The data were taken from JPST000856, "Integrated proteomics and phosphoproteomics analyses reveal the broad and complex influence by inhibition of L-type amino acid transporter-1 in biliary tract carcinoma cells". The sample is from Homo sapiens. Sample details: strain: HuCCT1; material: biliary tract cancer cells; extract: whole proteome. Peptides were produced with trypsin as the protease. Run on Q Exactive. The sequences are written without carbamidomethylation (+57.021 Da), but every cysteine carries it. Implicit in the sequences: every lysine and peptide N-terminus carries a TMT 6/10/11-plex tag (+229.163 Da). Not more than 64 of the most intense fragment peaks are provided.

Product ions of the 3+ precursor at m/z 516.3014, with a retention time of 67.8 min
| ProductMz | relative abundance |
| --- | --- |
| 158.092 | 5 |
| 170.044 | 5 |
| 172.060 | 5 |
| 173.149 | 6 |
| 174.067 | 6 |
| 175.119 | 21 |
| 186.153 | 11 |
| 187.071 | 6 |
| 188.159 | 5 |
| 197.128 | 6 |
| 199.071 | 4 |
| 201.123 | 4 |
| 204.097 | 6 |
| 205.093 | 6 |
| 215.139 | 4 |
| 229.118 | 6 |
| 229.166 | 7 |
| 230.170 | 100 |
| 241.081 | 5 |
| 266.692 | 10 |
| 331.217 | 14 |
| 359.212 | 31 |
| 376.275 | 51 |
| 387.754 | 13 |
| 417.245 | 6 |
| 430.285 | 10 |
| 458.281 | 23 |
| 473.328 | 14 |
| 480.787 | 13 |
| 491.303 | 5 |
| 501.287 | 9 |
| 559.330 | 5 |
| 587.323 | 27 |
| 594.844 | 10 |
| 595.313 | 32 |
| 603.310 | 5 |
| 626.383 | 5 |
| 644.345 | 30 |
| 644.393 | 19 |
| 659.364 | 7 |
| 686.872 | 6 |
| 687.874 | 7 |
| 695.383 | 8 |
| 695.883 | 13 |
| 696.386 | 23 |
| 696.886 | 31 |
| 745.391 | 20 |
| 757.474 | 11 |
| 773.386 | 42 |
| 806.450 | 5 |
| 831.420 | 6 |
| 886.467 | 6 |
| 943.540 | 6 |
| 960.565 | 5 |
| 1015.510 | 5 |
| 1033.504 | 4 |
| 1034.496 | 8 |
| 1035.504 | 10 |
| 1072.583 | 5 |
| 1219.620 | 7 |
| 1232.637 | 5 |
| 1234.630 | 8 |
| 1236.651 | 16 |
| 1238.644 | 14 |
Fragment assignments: 376.275 is y1, 266.692 is y2(2+), 387.754 is y4(2+), 960.565 is y6, 480.787 is y6(2+), 594.844 is y8(2+), 359.212 is b1, 458.281 is b2, 587.323 is b3, 644.345 is b4, 773.386 is b5, 886.467 is b6, 1015.510 is b7, 644.393 is y3-NH3, 757.474 is y4-NH3, 943.540 is y6-NH3, 1072.583 is y7-NH3, 430.285 is a2, 559.330 is a3, 745.391 is a5, 187.071 is internal EG, 201.123 is internal VE-CO, 229.118 is internal VE, 230.170 is whole tag
Top candidate: EVEGELERK, high
PTMs: only the fixed ones; Molecular formula: C61[13C]8H117N15[15N]2O22; Calculated monoisotopic mass: 1545.8768 Da; Error: +3.6 ppm; Intensity explained: 55%; Bonds covered: 8 of 8; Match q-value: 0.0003; Source protein: Laminin subunit gamma-2 (LAMC2, Q13753); Residues: 1055-1063; Protein's organism: Homo sapiens; Observed mass: 1545.882 Da